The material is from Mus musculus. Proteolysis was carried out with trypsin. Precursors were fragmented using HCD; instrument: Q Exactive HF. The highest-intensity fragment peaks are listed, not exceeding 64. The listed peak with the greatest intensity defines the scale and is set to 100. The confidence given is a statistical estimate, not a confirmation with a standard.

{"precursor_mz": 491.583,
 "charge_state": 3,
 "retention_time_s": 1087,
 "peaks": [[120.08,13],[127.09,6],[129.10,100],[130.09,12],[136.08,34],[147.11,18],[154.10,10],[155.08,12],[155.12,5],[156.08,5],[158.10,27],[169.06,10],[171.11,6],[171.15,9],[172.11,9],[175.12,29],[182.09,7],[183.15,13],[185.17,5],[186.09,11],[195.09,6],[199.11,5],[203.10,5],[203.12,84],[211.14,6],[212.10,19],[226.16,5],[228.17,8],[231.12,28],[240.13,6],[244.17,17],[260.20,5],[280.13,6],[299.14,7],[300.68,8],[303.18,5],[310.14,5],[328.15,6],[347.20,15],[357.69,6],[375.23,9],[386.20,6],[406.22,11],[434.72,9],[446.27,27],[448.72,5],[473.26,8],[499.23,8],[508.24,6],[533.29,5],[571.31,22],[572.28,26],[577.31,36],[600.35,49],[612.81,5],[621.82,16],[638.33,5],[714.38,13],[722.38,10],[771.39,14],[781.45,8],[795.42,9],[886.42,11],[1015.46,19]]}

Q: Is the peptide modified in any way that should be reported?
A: No reportable modification.

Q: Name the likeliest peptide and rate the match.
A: {"MVVKEDGHMVTAR": "99%"}

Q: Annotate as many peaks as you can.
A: 175.12 y1+, 347.20 y3+, 446.27 y4+, 577.31 y5+, 357.69 y6++, 771.39 y7+, 386.20 y7++, 886.42 y8+, 1015.46 y9+, 508.24 y9++, 572.28 y10++, 621.82 y11++, 231.12 b2+, 448.72 b8++, 499.23 y9-H2O++, 612.81 y11-H2O++, 203.12 a2+

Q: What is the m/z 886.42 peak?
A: m/z 886.42 corresponds to y8+, i.e. the last 8 residues (DGHMVTAR), charge 1+.

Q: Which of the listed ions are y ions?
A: y1, y3, y4, y5, y6, y7, y8, y9, y10 and y11.

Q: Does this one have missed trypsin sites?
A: 1, after K4.